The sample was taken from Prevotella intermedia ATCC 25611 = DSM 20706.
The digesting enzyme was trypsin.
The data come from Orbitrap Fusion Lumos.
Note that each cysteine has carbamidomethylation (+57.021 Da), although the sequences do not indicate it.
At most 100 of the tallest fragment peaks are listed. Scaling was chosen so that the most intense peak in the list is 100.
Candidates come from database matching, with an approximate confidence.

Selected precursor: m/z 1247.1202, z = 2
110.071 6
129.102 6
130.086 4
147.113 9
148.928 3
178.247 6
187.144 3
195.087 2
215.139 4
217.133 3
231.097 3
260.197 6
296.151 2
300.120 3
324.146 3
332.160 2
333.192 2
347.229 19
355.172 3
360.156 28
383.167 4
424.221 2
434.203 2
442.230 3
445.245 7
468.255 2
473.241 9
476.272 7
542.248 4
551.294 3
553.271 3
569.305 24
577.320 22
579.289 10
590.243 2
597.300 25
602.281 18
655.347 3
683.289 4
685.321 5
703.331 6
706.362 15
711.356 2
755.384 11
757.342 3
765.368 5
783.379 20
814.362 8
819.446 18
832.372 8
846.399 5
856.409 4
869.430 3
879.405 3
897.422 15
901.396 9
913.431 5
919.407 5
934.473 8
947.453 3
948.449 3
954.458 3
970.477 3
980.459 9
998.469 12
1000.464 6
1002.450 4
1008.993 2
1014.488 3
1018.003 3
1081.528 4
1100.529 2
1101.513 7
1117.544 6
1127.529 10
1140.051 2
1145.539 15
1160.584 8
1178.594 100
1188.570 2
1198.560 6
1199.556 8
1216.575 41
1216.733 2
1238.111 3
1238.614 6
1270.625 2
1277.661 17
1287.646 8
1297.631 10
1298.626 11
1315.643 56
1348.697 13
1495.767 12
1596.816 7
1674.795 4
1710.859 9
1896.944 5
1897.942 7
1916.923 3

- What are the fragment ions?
    1178.594 y10
  1315.643 b12
  1216.575 b11
  360.156 internal-PFD
  597.300 b6
  569.305 a6
  577.320 y5
  783.379 b7
  347.229 y3
  602.281 internal-PFDIE
  819.446 y7
  1277.661 y11
  897.422 b8
  706.362 y6
  1145.539 b10
  1348.697 y12
  1495.767 y13
  998.469 b9
  1298.626 b12-NH3
  755.384 a7
  1297.631 b12-H2O
  579.289 b6-H2O
  1127.529 b10-H2O
  980.459 b9-H2O
  1710.859 y15
  147.113 y1
  473.241 internal-PFDI
  1160.584 y10-H2O
  934.473 y8
  1199.556 b11-NH3
  1287.646 a12
  1596.816 y14
  476.272 y4
  1897.942 y16 M+1
  703.331 internal-PFDIET
  260.197 y2
  1238.614 p-NH3++
  110.071 immonium H
  1198.560 b11-H2O
  1117.544 a10
  129.102 y1-H2O
  765.368 b7-H2O
  1896.944 y16
  130.086 y1-NH3
  383.167 internal-TSGH
  1674.795 b15
  215.139 b2
  1238.111 p-H2O++
  879.405 b8-H2O
  187.144 a2
  442.230 b5-H2O
  869.430 a8
  324.146 internal-HW
  1916.923 b17
  231.097 internal-ET
  970.477 a9
  1008.993 y17-NH3++
  296.151 internal-HW-CO
  195.087 internal-GH
  1140.051 y20++
  434.203 internal-NTFA

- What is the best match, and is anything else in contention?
  TLTSGHWNTFAVPFDIETESLK
Est. probability: 0.99